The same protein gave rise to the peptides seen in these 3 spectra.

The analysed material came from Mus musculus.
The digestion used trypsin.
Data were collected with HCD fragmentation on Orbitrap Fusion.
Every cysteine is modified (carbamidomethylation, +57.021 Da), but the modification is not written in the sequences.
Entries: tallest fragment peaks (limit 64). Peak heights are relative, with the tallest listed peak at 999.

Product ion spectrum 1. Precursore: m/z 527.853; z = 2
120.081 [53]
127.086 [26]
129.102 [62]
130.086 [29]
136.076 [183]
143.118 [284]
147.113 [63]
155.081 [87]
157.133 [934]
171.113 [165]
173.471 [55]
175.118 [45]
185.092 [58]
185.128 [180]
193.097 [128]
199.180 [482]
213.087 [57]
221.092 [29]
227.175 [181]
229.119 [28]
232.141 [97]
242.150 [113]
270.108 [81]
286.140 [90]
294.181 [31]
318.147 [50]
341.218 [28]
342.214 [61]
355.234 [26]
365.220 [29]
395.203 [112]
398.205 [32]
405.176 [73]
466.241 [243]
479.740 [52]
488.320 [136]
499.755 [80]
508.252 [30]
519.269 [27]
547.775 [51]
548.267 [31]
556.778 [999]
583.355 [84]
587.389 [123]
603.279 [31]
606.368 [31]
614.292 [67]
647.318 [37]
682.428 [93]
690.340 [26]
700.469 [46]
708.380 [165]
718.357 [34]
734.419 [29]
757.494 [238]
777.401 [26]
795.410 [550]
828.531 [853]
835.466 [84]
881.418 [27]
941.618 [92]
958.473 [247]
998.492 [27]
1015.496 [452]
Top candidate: IIAGLVK[+114.0429]VK [0.99]
Peak assignments: 828.531 is y7, 199.180 is a2, 757.494 is y6, 227.175 is b2, 488.320 is y3, 587.389 is y4, 242.150 is internal IAG, 941.618 is y8, 147.113 is y1, 129.102 is y1-H2O, 700.469 is y5, 130.086 is y1-NH3, 341.218 is internal AGLV, 355.234 is b4

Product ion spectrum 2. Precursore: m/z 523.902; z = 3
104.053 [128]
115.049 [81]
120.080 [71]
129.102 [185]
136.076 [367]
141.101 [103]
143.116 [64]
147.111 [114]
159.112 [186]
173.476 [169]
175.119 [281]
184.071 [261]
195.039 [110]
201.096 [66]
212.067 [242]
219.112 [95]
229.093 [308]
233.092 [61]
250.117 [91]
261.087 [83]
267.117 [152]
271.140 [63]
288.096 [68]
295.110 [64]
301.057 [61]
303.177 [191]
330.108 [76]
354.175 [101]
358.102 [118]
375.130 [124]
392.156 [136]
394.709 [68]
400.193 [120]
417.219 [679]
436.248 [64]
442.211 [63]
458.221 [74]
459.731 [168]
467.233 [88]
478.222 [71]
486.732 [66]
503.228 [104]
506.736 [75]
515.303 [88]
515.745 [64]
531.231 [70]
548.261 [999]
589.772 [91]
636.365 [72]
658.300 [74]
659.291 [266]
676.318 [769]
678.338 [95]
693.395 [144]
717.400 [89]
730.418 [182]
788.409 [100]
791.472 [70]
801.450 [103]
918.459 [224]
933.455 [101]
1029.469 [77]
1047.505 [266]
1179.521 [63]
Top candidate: NNYMEK[+114.0429]QMNQR [0.99]
Peak assignments: 548.261 is y4, 676.318 is y5, 417.219 is y3, 136.076 is immonium Y, 229.093 is b2, 175.119 is y1, 659.291 is y5-NH3, 1047.505 is y7, 212.067 is b2-NH3, 918.459 is y6, 303.177 is y2, 459.731 is y6(2+), 267.117 is internal YM-CO, 392.156 is b3, 104.053 is immonium M, 375.130 is b3-NH3, 400.193 is y3-NH3, 503.228 is internal MEK[+114.0429], 589.772 is y8(2+), 531.231 is y4-NH3, 201.096 is a2, 295.110 is internal YM

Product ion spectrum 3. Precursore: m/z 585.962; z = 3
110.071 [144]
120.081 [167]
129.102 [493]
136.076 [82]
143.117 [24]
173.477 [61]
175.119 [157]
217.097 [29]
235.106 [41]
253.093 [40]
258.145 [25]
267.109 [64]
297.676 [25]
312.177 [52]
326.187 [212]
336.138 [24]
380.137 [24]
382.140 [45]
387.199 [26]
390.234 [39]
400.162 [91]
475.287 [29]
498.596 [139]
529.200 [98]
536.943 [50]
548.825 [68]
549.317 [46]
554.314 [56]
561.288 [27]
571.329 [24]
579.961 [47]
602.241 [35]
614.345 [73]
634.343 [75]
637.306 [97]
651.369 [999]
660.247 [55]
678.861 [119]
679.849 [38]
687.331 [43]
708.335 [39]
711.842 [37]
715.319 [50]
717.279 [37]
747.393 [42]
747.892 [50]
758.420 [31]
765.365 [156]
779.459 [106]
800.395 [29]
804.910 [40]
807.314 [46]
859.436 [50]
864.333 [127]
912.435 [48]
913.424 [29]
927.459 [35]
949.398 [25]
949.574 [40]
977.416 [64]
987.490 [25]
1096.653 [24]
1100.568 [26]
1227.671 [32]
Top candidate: FDHEMFGLKPK[+114.0429]HR [0.99]
Peak assignments: 651.369 is y4, 326.187 is y4(2+), 120.081 is immonium F, 175.119 is y1, 110.071 is immonium H, 498.596 is y11(3+), 864.333 is b7, 678.861 is y10(2+), 779.459 is y5, 529.200 is b4, 400.162 is b3, 634.343 is y4-NH3, 614.345 is y9(2+), 548.825 is y8(2+), 977.416 is b8, 267.109 is internal HE, 554.314 is y3, 660.247 is b5, 312.177 is y2, 536.943 is y12(3+), 747.892 is y11(2+) 13C, 579.961 is prec-H2O(3+), 807.314 is b6, 747.393 is y11(2+), 235.106 is a2, 949.574 is y7, 253.093 is internal DH, 804.910 is y12(2+), 390.234 is y5(2+), 1227.671 is y9, 475.287 is y7(2+), 336.138 is internal MFG, 1096.653 is y8

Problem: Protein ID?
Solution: Flavin-containing monooxygenase 5 (Fmo5, P97872).

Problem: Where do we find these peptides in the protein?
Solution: NNYMEKQMNQR (254-264), FDHEMFGLKPKHR (265-277), IIAGLVKVK (293-301).

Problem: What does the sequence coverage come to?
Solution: They cover 6% of the protein, 33 of its 533 residues.